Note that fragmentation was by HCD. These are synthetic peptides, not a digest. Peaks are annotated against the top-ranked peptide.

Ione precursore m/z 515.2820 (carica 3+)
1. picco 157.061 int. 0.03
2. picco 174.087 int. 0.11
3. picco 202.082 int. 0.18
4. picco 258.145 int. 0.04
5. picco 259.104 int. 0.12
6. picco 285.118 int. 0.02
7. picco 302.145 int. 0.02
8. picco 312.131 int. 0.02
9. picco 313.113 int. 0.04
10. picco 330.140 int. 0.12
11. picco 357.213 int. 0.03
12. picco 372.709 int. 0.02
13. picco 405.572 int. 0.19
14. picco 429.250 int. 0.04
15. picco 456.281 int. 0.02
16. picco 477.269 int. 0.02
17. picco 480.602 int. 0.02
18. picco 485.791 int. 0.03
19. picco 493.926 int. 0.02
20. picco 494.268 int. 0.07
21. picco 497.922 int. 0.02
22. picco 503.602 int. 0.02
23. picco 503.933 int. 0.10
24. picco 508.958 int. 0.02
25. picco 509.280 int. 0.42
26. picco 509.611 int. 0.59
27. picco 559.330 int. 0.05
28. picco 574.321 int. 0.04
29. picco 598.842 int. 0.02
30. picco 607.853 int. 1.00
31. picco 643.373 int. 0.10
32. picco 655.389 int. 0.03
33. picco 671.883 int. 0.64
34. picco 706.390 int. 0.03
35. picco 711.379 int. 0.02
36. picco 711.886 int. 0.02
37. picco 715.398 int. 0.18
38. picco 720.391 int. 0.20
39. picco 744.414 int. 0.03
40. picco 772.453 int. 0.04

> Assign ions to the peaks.
y5 (559.330); y7 +GQ (744.414); y7^2 (372.709); y8^2 +L (429.250); y9^2 +I (485.791); y11^2 +PF (607.853); y12^2 +A (643.373); y13^2 +G (671.883); y14^2 +S (715.398); y14^3 (477.269); b2 +NS (202.082); b3 +G (259.104); b4 +A (330.140); y14-H2O^2 (706.390); b4-H2O (312.131); b4-NH3 (313.113); a2 (174.087); a4 (302.145); precursor-H2O^3 (509.280); precursor-NH3^3 (509.611)

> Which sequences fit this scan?
NSGAPFILGQAKNAR (prob. 99%)